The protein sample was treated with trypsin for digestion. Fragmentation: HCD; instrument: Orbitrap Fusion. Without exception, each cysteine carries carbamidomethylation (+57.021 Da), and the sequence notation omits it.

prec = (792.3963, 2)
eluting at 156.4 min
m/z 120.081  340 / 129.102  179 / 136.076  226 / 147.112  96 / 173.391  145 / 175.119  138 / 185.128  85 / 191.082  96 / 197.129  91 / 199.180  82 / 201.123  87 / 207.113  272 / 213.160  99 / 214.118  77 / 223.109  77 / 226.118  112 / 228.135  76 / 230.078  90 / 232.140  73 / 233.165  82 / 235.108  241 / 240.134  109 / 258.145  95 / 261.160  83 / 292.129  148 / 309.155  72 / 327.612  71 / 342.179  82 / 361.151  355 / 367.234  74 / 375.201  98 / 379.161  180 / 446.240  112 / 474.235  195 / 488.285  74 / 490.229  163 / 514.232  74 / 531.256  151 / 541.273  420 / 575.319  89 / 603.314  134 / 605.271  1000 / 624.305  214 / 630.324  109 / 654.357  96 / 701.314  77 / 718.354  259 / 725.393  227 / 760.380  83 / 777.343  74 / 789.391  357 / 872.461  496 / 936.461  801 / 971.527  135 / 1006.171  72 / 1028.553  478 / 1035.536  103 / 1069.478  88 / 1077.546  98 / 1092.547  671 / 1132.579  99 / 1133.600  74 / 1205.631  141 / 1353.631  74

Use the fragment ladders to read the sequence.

The neutral mass is 1582.778 Da for the 2+ precursor at m/z 792.3963.

We read the y series from the C-terminus, starting from water plus a proton (19.018):
y1 175.119: +156.101 = R
y2 232.140: +57.021 = G
y 605.271: +373.131 = a gap that this step does not resolve
y 718.354: +113.083 = L/I
y 789.391: +71.037 = A
y 936.461: +147.070 = F
y 1035.536: +99.075 = V
y 1092.547: +57.011 = G
Mass difference, last y ion to MH+: 491.24 = a gap that this step does not resolve

Starting from a proton (1.007), the b series reads from the N-terminus:
b2 235.108: +234.101 = a gap consistent with A + Y, or F + S, or H + P
b3 292.129: +57.021 = G
b4 379.161: +87.032 = S

From b 379.161, y 1092.547 and the neutral mass: 113.08 = L/I

These singly charged ions give only part of the sequence: [234.101 Da]GSLGVFAL[373.131 Da]GR. I and L are not distinguished.

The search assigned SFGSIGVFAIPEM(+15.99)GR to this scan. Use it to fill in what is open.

234.101 Da is SF, whose residues add up to 234.100.
373.131 Da is PEM(+15.99), whose residues add up to 373.131.
Peptide mass: 1582.781 Da (calculated).

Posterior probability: 99%
Identified fragments:
- 120.081: imm(F)
- 175.119: y1+
- 185.128: internal AI
- 201.123: internal SI
- 207.113: a2+
- 232.140: y2+
- 235.108: b2+
- 240.134: internal GSI-H2O
- 258.145: internal GSI
- 292.129: b3+
- 361.151: b4-H2O+
- 375.201: internal GVFA
- 379.161: b4+
- 474.235: b5-H2O+
- 531.256: b6-H2O+
- 541.273: y5-CH4SO+
- 605.271: y5+
- 630.324: b7-H2O+
- 654.357: y6-CH4SO+
- 718.354: y6+
- 725.393: y7-CH4SO+
- 789.391: y7+
- 872.461: y8-CH4SO+
- 936.461: y8+
- 971.527: y9-CH4SO+
- 1028.553: y10-CH4SO+
- 1035.536: y9+
- 1092.547: y10+